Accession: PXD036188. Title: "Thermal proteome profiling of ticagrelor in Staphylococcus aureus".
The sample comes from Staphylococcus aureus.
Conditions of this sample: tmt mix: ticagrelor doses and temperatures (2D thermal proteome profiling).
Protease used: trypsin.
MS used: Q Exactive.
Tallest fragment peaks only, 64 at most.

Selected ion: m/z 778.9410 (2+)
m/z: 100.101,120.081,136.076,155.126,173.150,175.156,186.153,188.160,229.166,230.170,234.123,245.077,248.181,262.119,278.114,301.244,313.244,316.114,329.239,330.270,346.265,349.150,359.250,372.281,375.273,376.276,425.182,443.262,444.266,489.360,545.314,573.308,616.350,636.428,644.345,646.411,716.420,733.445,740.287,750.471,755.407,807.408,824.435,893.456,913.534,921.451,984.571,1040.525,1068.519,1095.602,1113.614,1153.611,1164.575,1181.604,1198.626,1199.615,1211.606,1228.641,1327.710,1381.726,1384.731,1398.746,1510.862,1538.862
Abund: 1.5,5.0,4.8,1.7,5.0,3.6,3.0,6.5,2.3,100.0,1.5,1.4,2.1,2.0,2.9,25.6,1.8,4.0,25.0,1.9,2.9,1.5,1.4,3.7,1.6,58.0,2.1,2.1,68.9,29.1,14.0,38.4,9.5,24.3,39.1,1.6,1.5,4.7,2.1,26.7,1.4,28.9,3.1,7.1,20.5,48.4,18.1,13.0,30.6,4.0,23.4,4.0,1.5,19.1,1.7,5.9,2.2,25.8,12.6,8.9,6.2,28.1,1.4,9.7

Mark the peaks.
376.276 y(1)+ +K[TMT6plex], 489.360 y(2)+ +L, 636.428 y(3)+ +F, 750.471 y(4)+ +N, 913.534 y(5)+ +Y, 984.571 y(6)+ +A, 1113.614 y(7)+ +E, 1228.641 y(8)+ +D, 329.239 b(1)+ +[TMT6plex]-V, 444.266 b(2)+ +D, 573.308 b(3)+ +E, 644.345 b(4)+ +A, 807.408 b(5)+ +Y, 921.451 b(6)+ +N, 1068.519 b(7)+ +F, 1181.604 b(8)+ +L, 359.250 y(1)-NH3+, 733.445 y(4)-NH3+, 1095.602 y(7)-H2O+, 1211.606 y(8)-NH3+, 1164.575 b(8)-NH3+, 301.244 a(1)+, 545.314 a(3)+, 616.350 a(4)+, 893.456 a(6)+, 1040.525 a(7)+, 1153.611 a(8)+, 234.123 int NF-CO, 245.077 int DE, 262.119 int NF, 278.114 int YN, 316.114 int DEA, 349.150 int AYN, 425.182 int YNF, 120.081 immonium F, 136.076 immonium Y, 230.170 intact tag

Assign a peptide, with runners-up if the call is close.
[TMT6plex]-VDEAYNFLK[TMT6plex]
Estimated confidence: 99%

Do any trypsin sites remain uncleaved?
None.